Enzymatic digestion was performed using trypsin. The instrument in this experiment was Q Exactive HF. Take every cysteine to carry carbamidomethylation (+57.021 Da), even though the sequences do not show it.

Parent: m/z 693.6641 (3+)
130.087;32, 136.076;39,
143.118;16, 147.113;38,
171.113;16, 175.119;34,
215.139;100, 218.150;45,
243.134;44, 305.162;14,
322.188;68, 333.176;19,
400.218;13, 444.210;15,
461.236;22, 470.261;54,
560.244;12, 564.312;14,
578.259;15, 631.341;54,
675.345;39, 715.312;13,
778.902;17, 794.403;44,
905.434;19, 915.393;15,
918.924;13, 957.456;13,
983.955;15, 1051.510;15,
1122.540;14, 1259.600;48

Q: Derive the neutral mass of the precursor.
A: It is 2077.970 Da, since (m/z − 1.00728) × 3 gives that value.

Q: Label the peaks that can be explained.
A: 130.087 -> y1-17 | 136.076 -> imm. Y | 143.118 -> internal GL-28 | 147.113 -> y1 | 171.113 -> internal GL | 215.139 -> a2 | 218.150 -> y2 | 243.134 -> b2 | 333.176 -> y3 | 444.210 -> y4-17 | 461.236 -> y4 | 631.341 -> y6 | 794.403 -> y7 | 905.434 -> y8-17 | 918.924 -> y16^2 | 957.456 -> b8 | 1051.510 -> y9 | 1122.540 -> y10 | 1259.600 -> y11

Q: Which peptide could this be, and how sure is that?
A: LEGDNKYHAEQYGLQDAK
Chance of being right: 0.99
Other contenders: none in contention